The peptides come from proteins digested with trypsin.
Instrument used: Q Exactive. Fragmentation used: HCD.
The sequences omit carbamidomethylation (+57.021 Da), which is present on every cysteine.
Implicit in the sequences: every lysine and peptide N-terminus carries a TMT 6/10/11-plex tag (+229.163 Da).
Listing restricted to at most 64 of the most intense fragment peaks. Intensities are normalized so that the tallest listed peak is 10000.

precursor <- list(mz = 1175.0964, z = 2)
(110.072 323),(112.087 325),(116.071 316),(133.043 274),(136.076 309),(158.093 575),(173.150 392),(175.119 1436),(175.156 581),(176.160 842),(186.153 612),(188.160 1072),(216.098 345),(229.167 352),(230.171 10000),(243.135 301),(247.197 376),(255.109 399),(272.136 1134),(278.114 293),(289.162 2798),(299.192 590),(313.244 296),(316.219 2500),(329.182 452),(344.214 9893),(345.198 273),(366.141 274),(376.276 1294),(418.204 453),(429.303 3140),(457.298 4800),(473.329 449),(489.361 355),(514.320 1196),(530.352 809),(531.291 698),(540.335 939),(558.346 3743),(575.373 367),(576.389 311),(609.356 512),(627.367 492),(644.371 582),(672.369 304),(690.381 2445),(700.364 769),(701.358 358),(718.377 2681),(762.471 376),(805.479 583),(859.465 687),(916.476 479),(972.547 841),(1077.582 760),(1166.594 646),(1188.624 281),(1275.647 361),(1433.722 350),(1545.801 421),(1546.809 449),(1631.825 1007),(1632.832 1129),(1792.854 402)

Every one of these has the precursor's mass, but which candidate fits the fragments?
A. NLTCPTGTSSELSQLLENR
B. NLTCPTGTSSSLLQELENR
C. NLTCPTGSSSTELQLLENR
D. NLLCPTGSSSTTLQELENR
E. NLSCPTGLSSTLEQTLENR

A, NLTCPTGTSSELSQLLENR. Matched b and y fragment ions: 16 for A, 13 for B, 12 for C, 6 for D and 6 for E.

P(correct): 99%
Fragment annotation: [(175.119, "y1"), (289.162, "y2"), (418.204, "y3"), (531.291, "y4"), (644.371, "y5"), (859.465, "y7"), (972.547, "y8"), (1188.624, "y10"), (1275.647, "y11"), (1433.722, "y13"), (1631.825, "y15"), (344.214, "b1"), (457.298, "b2"), (558.346, "b3"), (718.377, "b4"), (916.476, "b6"), (158.093, "y1-17"), (272.136, "y2-17"), (540.335, "b3-18"), (700.364, "b4-18"), (316.219, "a1"), (429.303, "a2"), (530.352, "a3"), (690.381, "a4"), (1166.594, "precursor-17^2"), (216.098, "int. SQ"), (243.135, "int. EL"), (329.182, "int. LSQ"), (112.087, "immonium R-17"), (133.043, "immonium C(cam)"), (230.171, "tag ion"), (1632.832, "y15 iso1")]